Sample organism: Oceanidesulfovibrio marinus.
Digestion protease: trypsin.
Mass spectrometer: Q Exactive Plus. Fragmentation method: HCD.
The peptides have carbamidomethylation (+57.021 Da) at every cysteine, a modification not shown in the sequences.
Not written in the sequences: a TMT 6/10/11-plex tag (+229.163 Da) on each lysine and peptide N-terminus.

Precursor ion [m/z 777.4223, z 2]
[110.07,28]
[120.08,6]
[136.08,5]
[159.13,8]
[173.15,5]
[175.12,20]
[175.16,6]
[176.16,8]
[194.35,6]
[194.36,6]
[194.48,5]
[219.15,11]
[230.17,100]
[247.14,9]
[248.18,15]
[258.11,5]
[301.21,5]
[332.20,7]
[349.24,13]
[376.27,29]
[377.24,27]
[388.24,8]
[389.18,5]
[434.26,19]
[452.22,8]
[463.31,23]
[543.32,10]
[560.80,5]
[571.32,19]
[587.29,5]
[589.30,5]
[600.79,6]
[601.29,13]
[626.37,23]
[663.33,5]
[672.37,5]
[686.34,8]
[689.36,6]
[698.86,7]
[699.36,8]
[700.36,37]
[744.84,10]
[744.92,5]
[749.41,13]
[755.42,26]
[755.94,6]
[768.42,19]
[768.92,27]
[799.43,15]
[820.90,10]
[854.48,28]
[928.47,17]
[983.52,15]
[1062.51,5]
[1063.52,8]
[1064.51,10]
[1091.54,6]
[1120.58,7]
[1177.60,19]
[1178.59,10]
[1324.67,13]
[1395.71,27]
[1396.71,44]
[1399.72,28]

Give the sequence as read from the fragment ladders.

The precursor at m/z 777.4223 with charge 2+ has a neutral mass of 1552.830 Da.

Here is the y series, read from the C-terminus and starting from water plus a proton (19.018):
y1 376.27: +357.25 = K(+229.16)
y2 463.31: +87.04 = S
y3 626.37: +163.06 = Y
y4 755.42: +129.05 = E
y5 854.48: +99.06 = V
y6 983.52: +129.04 = E
y7 1120.58: +137.06 = H
y8 1177.60: +57.02 = G
How far from the last y ion to MH+? 376.24 = F with the terminal +229.16

b ladder, read from the N-terminal end, beginning with a proton (1.007):
b1 377.24: +376.23 = F with the terminal +229.16
b2 434.26: +57.02 = G
b3 571.32: +137.06 = H
b4 700.36: +129.04 = E
b5 799.43: +99.07 = V
b6 928.47: +129.04 = E
b7 1091.54: +163.07 = Y
Mass difference, last b ion to MH+ minus H2O: 444.29 = a mass that would fit K(+229.16) + S

The sequence assigned to this spectrum is FGHEVEYSK, and its computed mass is 1552.829 Da.

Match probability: 99%
What each peak is:
376.27: y1 +K
463.31: y2 +S
626.37: y3 +Y
755.42: y4 +E
854.48: y5 +V
983.52: y6 +E
1120.58: y7 +H
560.80: y7++
1177.60: y8 +G
589.30: y8++
377.24: b1 +F
434.26: b2 +G
571.32: b3 +H
700.36: b4 +E
799.43: b5 +V
928.47: b6 +E
1091.54: b7 +Y
349.24: a1
543.32: a3
672.37: a4
768.42: precursor-H2O++
110.07: immonium H
120.08: immonium F
136.08: immonium Y
230.17: cleaved tag
768.92: precursor-H2O++ iso1